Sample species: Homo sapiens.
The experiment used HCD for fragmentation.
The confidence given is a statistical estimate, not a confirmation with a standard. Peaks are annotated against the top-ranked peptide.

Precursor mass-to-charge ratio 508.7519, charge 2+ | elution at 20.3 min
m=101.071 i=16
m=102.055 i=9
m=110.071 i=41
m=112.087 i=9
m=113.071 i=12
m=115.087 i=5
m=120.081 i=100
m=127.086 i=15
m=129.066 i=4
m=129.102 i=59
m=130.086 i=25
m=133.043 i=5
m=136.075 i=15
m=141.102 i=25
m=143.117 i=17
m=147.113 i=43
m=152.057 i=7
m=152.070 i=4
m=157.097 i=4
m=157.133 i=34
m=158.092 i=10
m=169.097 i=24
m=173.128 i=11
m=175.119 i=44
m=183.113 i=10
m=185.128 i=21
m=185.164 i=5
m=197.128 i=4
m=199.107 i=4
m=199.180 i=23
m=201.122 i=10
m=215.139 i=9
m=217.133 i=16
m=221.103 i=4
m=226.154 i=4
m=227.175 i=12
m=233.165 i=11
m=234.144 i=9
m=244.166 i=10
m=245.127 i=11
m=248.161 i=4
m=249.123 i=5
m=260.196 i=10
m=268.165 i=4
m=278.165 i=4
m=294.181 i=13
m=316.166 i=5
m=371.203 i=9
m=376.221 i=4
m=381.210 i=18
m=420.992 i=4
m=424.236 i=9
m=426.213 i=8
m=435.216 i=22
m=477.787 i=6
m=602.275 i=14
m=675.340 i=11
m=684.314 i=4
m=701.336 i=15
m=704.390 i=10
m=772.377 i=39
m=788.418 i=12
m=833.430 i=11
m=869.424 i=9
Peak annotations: y1 +K = 147.113, y2 +S = 234.144, y3 +H = 371.203, y5 +C(+57.02)A = 602.275, y6 +V = 701.336, y7 +A = 772.377, y8 +P = 869.424, y8^2+ = 435.216, b2 +FP = 245.127, b3 +A = 316.166, y1-H2O = 129.102, y1-NH3 = 130.086, y4-H2O = 424.236, y6-NH3 = 684.314, y8-H2O^2+ = 426.213, a2 = 217.133, internal PAV = 268.165, imm. H = 110.071, imm. F = 120.081, imm. C(cam) = 133.043
Peptide call: FPAVC(+57.02)AHSK (99%)
Precursor error: -1.7 ppm
Explained intensity: 47%
Backbone bonds with an ion: 7 of 8
Neutral mass: 1015.489 Da